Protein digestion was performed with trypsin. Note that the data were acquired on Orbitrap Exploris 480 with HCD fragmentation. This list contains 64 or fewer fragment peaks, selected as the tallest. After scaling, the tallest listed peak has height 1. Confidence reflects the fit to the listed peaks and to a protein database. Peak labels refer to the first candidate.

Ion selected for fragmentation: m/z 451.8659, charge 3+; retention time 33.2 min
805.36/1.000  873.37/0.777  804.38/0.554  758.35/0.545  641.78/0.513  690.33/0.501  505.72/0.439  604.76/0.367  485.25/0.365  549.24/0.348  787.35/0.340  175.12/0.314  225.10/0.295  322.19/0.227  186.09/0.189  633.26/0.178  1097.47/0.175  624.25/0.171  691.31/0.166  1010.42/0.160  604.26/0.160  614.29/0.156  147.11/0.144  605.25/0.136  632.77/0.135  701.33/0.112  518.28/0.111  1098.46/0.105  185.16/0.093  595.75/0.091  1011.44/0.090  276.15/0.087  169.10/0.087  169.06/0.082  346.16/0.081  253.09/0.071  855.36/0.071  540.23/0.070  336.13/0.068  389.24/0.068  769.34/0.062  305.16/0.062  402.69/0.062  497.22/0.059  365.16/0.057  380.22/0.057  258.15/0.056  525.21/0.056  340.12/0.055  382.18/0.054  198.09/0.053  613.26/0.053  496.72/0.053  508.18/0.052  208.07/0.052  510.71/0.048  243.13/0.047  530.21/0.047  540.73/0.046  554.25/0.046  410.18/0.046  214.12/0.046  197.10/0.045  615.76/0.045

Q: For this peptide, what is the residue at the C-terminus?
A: The residue is arginine (R).

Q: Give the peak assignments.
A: 175.12 -> y1, 322.19 -> y2, 485.25 -> y3, 243.13 -> y3²⁺, 614.29 -> y4, 701.33 -> y5, 758.35 -> y6, 873.37 -> y7, 505.72 -> y8²⁺, 1097.47 -> y9, 549.24 -> y9²⁺, 613.26 -> y10²⁺, 641.78 -> y11²⁺, 305.16 -> y2-NH3, 855.36 -> y7-H2O, 496.72 -> y8-H2O²⁺, 540.23 -> y9-H2O²⁺, 604.26 -> y10-H2O²⁺, 604.76 -> y10-NH3²⁺, 632.77 -> y11-H2O²⁺, 633.26 -> y11-NH3²⁺, 186.09 -> internal GQ, 197.10 -> internal SH-CO, 225.10 -> internal SH, 253.09 -> internal HD, 340.12 -> internal SHD, 410.18 -> internal GQSH, 497.22 -> y8-H2O²⁺+i

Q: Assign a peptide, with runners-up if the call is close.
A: AGQSHDGSEYFR
Estimated probability: 99%
Alternatives: none close

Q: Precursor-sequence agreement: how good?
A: The calculated m/z is 451.8655, so the error is +1.0 ppm.